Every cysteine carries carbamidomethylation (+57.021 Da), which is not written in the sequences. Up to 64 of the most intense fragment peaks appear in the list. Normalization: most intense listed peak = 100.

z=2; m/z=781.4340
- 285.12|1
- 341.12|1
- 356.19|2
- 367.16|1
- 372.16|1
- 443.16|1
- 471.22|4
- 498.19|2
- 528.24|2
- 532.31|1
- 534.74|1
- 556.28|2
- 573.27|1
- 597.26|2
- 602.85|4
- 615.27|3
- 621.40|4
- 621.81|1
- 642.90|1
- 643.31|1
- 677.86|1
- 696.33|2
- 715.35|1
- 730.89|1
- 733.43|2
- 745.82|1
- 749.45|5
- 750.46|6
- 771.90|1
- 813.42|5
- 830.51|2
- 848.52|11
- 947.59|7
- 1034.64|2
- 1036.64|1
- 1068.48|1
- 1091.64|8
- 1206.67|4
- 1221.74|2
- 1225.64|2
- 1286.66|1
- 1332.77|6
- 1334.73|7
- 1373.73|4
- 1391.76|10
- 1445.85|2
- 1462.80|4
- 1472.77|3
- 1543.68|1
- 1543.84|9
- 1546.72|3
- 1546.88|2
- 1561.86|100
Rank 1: VAGQDGSVVQFK(+86.04)IK - 90%
Elemental formula: C70H116N18O22 | Monoisotopic mass: 1560.8512 Da | Matched intensity: 72% | Cleavages seen: 10 of 13 | Measured neutral mass: 1560.853 Da
Interpreted peaks:
| m/z | ion |
|---|---|
| 356.19 | b4 |
| 471.22 | b5 |
| 528.24 | b6 |
| 597.26 | b7-H2O |
| 615.27 | b7 |
| 621.40 | y4 |
| 696.33 | b8-H2O |
| 749.45 | y5 |
| 813.42 | b9 |
| 848.52 | y6 |
| 947.59 | y7 |
| 1034.64 | y8 |
| 1091.64 | y9 |
| 1206.67 | y10 |
| 1334.73 | y11 |
| 1373.73 | y12-H2O |
| 1391.76 | y12 |
| 1462.80 | y13 |
| 1561.86 | prec |

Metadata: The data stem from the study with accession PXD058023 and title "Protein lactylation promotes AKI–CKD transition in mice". The biological source of the sample is Mus musculus. Conditions of this sample: material: kidney. The digestion used trypsin. Mass spectrometer used: timsTOF Pro. Where isotope peaks gave a fragment's charge, it was converted to its singly charged m/z.